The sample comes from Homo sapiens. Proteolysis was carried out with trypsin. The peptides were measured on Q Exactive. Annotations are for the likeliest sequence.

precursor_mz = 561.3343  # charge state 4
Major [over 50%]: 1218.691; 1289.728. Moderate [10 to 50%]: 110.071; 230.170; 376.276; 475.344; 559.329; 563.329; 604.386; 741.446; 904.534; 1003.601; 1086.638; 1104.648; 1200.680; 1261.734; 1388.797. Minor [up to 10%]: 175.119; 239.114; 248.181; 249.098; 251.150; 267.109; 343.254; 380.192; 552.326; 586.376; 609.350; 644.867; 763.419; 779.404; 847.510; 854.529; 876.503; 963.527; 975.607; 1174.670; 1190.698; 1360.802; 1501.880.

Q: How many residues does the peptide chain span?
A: It has 14 residues.

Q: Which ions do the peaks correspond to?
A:
- 1218.691: b7
- 1289.728: b8
- 604.386: y3
- 110.071: immonium H
- 741.446: y4
- 475.344: y2
- 1388.797: b9
- 376.276: y1
- 1104.648: b6
- 1003.601: b5
- 230.170: tag ion
- 1261.734: a8
- 1200.680: b7-18
- 1086.638: b6-18
- 904.534: b4
- 975.607: a5
- 854.529: y5
- 1190.698: a7
- 1501.880: b10
- 267.109: int. HE
- 847.510: b3
- 1360.802: a9
- 586.376: y3-18
- 251.150: int. LH
- 239.114: int. HE-28
- 380.192: int. LHE
- 249.098: int. HE-18

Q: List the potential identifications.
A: [TMT6plex]-K[TMT6plex]MEGVTNAVLHEVK[TMT6plex]
Assignment confidence: high

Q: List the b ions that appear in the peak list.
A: b3, b4, b5, b6, b7, b8, b9 and b10.